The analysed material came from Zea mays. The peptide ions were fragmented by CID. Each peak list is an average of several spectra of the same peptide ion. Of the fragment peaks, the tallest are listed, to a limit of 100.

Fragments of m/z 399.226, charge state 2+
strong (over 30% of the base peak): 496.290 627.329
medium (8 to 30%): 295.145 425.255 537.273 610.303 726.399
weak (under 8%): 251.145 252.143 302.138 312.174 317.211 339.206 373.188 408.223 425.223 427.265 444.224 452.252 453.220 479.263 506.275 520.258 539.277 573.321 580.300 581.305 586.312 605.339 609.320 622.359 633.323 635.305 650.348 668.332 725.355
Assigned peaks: 312.174 (y(2) +HR) | 425.255 (y(3) +L) | 496.290 (y(4) +A) | 627.329 (y(5) +M) | 726.399 (y(6) +V) | 373.188 (b(4)) | 295.145 (y(2)-NH3) | 408.223 (y(3)-NH3) | 479.263 (y(4)-NH3) | 610.303 (y(5)-NH3) | 251.145 (LH internal) | 453.220 (MALH internal)
Suggested sequence: AVMALHR, firm
Modifications: none
Calculated monoisotopic mass: 796.4378 Da
Matched intensity: 76%
Residues the ladder does not order: H6-R7